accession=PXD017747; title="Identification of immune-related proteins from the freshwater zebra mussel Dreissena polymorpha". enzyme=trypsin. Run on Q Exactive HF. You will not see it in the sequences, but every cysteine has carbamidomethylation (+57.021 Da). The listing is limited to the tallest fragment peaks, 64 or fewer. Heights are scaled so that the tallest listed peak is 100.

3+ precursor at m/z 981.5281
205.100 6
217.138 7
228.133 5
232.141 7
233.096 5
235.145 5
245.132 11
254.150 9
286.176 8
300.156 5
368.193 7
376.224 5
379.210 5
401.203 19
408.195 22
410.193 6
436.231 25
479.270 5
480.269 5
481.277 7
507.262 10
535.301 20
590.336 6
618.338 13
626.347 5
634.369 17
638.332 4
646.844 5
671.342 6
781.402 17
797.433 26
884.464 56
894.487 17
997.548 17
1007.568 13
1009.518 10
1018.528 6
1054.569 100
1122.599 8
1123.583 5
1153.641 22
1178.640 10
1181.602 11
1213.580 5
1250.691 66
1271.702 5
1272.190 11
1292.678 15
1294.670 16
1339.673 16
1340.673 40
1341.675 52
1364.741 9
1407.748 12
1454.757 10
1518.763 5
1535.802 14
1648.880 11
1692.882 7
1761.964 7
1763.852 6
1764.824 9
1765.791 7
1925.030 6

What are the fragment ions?
- y(2), 232.14
- y(3), 379.21
- y(4), 436.23
- y(5), 535.30
- y(6), 634.37
- y(7), 797.43
- y(8), 884.46
- y(9), 997.55
- y(10), 1054.57
- y(11), 1153.64
- y(12), 1250.69
- y(13), 1364.74
- y(15), 1535.80
- y(16), 1648.88
- y(17), 1761.96
- y(18), 1925.03
- b(3), 286.18
- b(4), 401.20
- b(10), 1018.53
- b(11), 1181.60
- b(12), 1294.67
- b(16), 1692.88
- y(15)-NH3, 1518.76
- y(22)-H2O^2+, 1178.64
- b(15)-NH3^2+, 781.40
- PVG internal, 254.15
- ALD internal, 300.16
- PAAQ internal, 368.19
- PAAQL internal, 481.28
- PAAQLH internal, 618.34

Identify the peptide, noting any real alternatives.
TALDPAAQLHYILGNNPVGLSYVVGFGR - 0.90

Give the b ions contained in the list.
b3, b4, b10, b11, b12 and b16.

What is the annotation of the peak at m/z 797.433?
Identity of m/z 797.433: y(7) - the last 7 residues (YVVGFGR), charge 1+.